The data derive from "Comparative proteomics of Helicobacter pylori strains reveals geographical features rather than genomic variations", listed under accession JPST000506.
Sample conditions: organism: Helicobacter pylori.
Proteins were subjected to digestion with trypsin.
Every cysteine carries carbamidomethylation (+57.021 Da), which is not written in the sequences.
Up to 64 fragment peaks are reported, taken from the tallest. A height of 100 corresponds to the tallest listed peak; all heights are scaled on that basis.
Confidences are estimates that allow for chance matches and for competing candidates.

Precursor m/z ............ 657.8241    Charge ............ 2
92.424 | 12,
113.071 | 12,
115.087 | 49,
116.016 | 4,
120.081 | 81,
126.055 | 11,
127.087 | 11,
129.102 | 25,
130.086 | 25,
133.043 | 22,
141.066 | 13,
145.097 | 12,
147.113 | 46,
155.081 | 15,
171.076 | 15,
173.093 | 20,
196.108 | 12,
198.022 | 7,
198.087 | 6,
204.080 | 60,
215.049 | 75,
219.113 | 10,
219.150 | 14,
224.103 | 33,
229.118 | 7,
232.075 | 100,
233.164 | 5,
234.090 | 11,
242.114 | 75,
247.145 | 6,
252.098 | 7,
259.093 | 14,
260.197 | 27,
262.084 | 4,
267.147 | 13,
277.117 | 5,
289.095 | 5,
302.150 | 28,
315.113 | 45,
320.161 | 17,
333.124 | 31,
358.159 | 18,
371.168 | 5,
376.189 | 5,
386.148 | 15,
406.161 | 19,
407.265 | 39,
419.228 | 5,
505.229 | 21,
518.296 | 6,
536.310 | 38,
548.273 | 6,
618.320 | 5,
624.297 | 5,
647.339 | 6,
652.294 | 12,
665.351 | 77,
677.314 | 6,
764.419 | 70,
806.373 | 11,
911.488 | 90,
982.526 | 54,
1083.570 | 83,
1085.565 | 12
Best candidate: ACTAFVEEFLK
Est. probability: 99%
Modified residues: only the fixed ones; Molecular formula: C60H91N13O18S; Observed mass: 1313.634 Da; Residues whose order the peaks leave open: A1-C2
Labelled peaks:
immonium F	120.081
y1-H2O	129.102
y1-NH3	130.086
immonium C(cam)	133.043
internal TA-CO	145.097
y1	147.113
internal TA-H2O	155.081
internal TA	173.093
a2	204.080
internal AF	219.113
internal FV-CO	219.150
internal VE	229.118
b2	232.075
internal CT-CO	234.090
internal FV	247.145
internal EE	259.093
y2	260.197
internal CT	262.084
internal EF	277.117
internal TAF-H2O	302.150
b3-H2O	315.113
internal TAF	320.161
b3	333.124
internal VEE	358.159
internal FVE	376.189
b4-H2O	386.148
internal EEF	406.161
y3	407.265
internal TAFV	419.228
internal FVEE	505.229
y4-H2O	518.296
y4	536.310
y5-H2O	647.339
y5	665.351
y6	764.419
y7	911.488
y8	982.526
y9	1083.570